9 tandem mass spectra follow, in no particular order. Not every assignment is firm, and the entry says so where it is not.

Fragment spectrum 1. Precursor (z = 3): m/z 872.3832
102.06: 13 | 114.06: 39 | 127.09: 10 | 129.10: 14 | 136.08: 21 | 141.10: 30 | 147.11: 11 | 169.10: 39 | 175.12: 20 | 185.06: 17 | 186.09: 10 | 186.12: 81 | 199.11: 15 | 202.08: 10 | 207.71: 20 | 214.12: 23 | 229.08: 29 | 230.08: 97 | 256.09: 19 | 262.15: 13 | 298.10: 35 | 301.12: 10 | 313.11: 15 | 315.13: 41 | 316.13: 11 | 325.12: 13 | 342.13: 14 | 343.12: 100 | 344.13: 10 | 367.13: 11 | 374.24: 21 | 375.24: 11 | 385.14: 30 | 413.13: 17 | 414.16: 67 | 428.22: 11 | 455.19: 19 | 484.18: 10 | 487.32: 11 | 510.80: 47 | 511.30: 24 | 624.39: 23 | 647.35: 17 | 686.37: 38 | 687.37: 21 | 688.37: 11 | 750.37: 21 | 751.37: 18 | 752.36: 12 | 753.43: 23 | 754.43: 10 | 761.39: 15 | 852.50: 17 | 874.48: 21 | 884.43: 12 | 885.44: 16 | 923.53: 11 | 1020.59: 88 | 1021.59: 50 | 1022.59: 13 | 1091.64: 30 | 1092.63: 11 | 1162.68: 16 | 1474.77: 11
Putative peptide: none found
Neutral mass: 2614.128 Da

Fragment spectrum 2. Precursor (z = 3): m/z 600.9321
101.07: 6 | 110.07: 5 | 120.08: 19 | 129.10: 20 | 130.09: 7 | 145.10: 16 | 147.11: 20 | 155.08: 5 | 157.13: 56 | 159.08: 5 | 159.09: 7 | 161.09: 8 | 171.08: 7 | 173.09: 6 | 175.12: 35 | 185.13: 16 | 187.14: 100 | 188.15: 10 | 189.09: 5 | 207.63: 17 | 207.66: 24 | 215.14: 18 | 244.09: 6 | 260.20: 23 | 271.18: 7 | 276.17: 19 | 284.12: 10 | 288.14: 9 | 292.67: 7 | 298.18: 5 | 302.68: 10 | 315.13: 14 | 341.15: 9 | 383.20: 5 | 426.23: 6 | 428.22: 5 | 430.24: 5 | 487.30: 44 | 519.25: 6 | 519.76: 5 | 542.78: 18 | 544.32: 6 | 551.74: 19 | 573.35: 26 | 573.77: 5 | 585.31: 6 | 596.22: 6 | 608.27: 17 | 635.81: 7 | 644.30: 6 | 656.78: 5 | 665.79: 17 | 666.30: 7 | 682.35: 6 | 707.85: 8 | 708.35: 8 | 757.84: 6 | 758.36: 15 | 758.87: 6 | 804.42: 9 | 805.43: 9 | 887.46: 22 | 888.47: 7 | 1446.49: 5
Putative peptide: RAGTY[Phospho]ARM[Oxidation]TLY[Phospho]PPK
Certainty: uncertain, 45%
Alternative assignments: RAGTY[Phospho]ARM[Oxidation]T[Phospho]LYPPK, outside chance, 20%; RAGT[Phospho]YARM[Oxidation]T[Phospho]LYPPK, outside chance, 20%; RAGT[Phospho]YARM[Oxidation]TLY[Phospho]PPK, outside chance, 5%
The site of the modification is ambiguous.
Neutral mass: 1799.774 Da
Annotation (top candidate): 129.10 is a1 or y1-H2O, 147.11 is y1, 171.08 is y3++, 244.09 is y2, 292.67 is y4++, 315.13 is b5++, 341.15 is y3, 551.74 is y8++, 682.35 is b6-H2O, 708.35 is y10++

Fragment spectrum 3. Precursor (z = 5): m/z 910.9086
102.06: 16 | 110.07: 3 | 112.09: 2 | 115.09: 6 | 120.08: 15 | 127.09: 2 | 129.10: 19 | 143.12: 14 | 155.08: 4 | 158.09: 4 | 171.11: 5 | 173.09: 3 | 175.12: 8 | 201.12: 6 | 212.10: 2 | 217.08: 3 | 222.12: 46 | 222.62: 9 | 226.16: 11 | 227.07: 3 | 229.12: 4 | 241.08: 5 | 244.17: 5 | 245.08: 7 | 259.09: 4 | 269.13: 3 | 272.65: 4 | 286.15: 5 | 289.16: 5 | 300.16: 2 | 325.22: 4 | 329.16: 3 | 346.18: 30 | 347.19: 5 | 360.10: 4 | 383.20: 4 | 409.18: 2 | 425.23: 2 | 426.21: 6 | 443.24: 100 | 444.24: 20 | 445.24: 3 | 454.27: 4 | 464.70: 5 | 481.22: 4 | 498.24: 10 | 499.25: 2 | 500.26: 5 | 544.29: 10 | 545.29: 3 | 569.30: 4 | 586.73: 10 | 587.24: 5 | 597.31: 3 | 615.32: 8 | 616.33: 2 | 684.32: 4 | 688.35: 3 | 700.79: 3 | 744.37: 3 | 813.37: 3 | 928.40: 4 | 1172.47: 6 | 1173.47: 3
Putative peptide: none found
Neutral mass: 4549.507 Da

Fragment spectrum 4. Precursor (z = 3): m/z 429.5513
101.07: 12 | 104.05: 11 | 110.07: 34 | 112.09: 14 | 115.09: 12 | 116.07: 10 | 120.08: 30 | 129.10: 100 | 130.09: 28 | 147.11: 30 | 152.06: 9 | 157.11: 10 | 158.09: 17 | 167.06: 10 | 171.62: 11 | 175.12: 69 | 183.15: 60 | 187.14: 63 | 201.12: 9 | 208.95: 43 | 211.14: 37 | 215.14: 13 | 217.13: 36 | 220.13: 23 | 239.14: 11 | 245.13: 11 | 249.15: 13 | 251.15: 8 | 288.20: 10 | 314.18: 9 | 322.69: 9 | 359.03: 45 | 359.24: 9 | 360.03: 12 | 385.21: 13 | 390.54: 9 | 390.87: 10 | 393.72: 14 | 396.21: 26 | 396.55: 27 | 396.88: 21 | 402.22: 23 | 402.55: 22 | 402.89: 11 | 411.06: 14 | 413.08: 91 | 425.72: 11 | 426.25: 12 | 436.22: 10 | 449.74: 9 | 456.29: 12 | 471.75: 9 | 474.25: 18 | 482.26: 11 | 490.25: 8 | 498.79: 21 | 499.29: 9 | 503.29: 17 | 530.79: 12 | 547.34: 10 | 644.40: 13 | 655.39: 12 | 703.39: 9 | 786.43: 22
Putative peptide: KPLMTKVS[Phospho]M[Oxidation]R
Certainty: uncertain, 60%
Alternative assignments: KPLMT[Phospho]KVSM[Oxidation]R, outside chance, 30%; KPLM[Oxidation]TKVS[Phospho]MR, outside chance, 5%
The site of the modification is ambiguous.
Neutral mass: 1285.632 Da
Annotation (top candidate): 101.07 is a1, 104.05 is imm M, 157.11 is y1-H2O, 175.12 is y1, 359.03 is y5++, 490.25 is y4-H3PO4

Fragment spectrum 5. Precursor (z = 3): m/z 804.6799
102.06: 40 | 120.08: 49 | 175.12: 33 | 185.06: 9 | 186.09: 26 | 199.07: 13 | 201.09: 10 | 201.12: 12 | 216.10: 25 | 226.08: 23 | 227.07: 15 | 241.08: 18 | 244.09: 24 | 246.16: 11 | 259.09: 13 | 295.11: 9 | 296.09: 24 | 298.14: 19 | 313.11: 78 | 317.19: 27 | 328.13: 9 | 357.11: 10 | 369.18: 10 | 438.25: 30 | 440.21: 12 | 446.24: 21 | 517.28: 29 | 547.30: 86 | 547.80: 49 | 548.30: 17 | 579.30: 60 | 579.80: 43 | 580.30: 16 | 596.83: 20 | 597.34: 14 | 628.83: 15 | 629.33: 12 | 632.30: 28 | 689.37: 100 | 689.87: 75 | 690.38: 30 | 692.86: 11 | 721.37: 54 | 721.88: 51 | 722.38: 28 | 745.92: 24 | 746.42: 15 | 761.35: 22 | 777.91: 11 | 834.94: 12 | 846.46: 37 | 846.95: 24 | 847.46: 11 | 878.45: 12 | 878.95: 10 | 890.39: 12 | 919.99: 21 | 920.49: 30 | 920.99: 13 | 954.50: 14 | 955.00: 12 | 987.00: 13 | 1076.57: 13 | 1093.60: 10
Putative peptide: not identified
Neutral mass: 2411.018 Da

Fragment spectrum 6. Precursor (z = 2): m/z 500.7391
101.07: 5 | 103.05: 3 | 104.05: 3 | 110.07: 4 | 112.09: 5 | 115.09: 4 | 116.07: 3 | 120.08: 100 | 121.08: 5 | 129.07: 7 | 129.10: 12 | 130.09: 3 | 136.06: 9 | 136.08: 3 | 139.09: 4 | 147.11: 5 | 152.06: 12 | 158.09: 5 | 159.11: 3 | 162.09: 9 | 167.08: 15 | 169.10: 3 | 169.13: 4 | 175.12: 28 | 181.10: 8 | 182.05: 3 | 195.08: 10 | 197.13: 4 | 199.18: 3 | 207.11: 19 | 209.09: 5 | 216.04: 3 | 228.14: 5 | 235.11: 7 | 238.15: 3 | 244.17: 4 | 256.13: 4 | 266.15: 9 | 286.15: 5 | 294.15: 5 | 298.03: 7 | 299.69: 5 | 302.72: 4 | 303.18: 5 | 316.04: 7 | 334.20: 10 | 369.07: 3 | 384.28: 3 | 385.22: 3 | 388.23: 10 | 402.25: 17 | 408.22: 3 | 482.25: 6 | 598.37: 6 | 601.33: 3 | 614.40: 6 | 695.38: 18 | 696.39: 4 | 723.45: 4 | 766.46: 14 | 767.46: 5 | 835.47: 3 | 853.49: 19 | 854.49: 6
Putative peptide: M[Oxidation]SS[Phospho]PAKKR
Certainty: probable, 90%
Alternative assignments: nothing close
Neutral mass: 999.464 Da
Annotation: 120.08 is a1, 175.12 is y1, 207.11 is a2, 235.11 is b2, 303.18 is y2, 402.25 is b3, 766.46 is y6, 767.46 is y6 13C, 835.47 is y7-H2O, 853.49 is y7, 854.49 is y7 13C

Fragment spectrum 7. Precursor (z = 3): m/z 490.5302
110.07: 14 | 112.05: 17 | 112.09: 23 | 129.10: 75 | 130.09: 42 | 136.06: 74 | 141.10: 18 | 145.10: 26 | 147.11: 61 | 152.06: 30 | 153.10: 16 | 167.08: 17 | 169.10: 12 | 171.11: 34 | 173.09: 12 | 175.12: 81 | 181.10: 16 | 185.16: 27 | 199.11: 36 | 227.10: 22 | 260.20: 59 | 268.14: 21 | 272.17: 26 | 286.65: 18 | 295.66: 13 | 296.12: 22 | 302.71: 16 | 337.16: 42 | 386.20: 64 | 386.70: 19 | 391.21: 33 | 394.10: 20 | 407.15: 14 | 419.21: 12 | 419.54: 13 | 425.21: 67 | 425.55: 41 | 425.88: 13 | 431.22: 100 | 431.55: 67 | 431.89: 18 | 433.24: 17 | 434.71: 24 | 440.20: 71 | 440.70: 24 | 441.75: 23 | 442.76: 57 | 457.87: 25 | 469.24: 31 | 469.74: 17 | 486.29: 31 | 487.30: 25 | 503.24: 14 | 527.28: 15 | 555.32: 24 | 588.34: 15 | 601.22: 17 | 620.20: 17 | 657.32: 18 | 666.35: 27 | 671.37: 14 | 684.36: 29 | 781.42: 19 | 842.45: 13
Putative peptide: HST[Phospho]PPVT[Phospho]VPC[Carbamidomethyl]SK
Certainty: outside chance, 30%
Alternative assignments: HS[Phospho]TPPVT[Phospho]VPC[Carbamidomethyl]SK, outside chance, 25%; HST[Phospho]PPVTVPC[Carbamidomethyl]S[Phospho]K, outside chance, 15%; HS[Phospho]TPPVTVPC[Carbamidomethyl]S[Phospho]K, outside chance, 15%
The site of the modification is ambiguous.
Neutral mass: 1468.569 Da
Annotation (top candidate): 110.07 is imm H, 129.10 is y1-H2O, 147.11 is y1, 295.66 is y5++, 386.20 is y6++, 394.10 is y3, 431.89 is b7-H2O++, 440.70 is b7++, 503.24 is b4, 601.22 is b6-H3PO4

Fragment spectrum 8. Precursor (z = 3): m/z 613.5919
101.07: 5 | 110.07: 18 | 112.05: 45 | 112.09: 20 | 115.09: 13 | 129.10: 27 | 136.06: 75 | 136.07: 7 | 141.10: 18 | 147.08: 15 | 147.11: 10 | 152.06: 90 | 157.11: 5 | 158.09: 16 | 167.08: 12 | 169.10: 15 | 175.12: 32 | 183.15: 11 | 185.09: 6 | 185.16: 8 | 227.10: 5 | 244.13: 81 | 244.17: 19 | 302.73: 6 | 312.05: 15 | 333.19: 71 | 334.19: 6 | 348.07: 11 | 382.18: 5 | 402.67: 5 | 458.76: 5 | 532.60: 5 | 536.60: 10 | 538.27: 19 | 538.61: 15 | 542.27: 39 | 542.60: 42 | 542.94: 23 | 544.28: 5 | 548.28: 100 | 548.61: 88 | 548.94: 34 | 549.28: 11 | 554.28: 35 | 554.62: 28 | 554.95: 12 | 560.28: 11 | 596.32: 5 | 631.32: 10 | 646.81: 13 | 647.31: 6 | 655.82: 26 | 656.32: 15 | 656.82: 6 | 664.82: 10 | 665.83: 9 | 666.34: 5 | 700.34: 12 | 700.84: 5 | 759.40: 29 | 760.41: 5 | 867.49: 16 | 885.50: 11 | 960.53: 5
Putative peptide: RSS[Phospho]SC[Carbamidomethyl]S[Phospho]VRPTLDTGR
Certainty: uncertain, 45%
Alternative assignments: RSS[Phospho]S[Phospho]C[Carbamidomethyl]SVRPTLDTGR, outside chance, 20%; RS[Phospho]SSC[Carbamidomethyl]S[Phospho]VRPTLDTGR, outside chance, 10%; RSSS[Phospho]C[Carbamidomethyl]S[Phospho]VRPTLDTGR, outside chance, 10%
The site of the modification is ambiguous.
Neutral mass: 1837.754 Da
Annotation (top candidate): 129.10 is a1, 158.09 is y1-NH3, 167.08 is y3++, 175.12 is y1, 227.10 is b2-NH3, 244.13 is b2, 333.19 is y3, 536.60 is b13+++, 542.27 is y10-H3PO4++, 544.28 is y5-NH3, 560.28 is b5-H3PO4, 647.31 is b11-H3PO4++, 759.40 is y7, 760.41 is y7 13C

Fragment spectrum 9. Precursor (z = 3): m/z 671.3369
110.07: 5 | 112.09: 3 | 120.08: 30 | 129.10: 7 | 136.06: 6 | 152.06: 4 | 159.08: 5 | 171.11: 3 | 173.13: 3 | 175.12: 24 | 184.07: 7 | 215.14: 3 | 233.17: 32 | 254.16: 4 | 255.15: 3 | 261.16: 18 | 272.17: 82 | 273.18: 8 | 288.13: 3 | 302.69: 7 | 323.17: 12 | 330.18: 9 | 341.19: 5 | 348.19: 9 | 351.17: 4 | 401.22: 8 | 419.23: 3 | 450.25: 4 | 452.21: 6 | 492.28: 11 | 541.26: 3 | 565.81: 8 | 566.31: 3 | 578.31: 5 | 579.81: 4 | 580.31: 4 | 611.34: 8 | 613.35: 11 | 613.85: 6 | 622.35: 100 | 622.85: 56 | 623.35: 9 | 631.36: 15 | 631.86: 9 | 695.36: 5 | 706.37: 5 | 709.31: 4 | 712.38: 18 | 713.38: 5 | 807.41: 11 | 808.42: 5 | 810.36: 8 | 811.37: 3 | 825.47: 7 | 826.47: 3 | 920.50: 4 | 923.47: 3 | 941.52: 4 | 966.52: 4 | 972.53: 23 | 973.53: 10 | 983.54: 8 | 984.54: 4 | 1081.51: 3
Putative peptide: S[Phospho]M[Oxidation]C[Carbamidomethyl]FFLFASRLRKPR
Certainty: probable, 90%
Alternative assignments: nothing close
Neutral mass: 2010.989 Da
Annotation: 120.08 is imm F, 175.12 is y1, 254.16 is y2-H2O, 272.17 is y2, 492.28 is y8++, 565.81 is y9++, 613.35 is y10-H2O++ or b14+++, 622.35 is y10++, 825.47 is y6, 826.47 is y6 13C, 983.54 is y8, 984.54 is y8 13C

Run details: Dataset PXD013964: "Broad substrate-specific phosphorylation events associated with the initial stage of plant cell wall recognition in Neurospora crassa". The biological material was derived from Neurospora crassa. Instrument used: Q Exactive. Fragment masses are of low resolution, good to about 0.5 m/z.